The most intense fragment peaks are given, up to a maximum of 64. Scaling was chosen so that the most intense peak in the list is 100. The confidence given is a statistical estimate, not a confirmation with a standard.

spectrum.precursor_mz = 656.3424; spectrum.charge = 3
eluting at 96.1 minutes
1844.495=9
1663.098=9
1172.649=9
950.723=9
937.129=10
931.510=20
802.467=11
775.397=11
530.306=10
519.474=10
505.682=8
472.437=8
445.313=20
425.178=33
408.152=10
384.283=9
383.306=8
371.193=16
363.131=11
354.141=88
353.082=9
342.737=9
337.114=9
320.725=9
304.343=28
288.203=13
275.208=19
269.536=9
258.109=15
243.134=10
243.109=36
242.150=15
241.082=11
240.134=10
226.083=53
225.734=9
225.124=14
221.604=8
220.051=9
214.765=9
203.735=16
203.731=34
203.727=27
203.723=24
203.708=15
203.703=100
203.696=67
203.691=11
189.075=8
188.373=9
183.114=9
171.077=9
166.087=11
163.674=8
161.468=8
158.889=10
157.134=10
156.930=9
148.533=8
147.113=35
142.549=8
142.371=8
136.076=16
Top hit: (-17.03)-QNQALQELQEEIDGLKK
Posterior probability: 99%
Formula: C84H139N23O31
Calculated monoisotopic mass: 1966.0007 Da
Cleavages seen: 9 of 16
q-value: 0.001
Fragment assignments: 354.141 is b3, 226.083 is b2, 147.113 is y1, 425.178 is b4, 445.313 is y4, 931.510 is y8, 275.208 is y2, 371.193 is internal LQE, 802.467 is y7, 408.152 is b4-NH3, 1172.649 is y10, 337.114 is b3-NH3

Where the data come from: For digestion, trypsin was used. The peptides were measured on Q Exactive.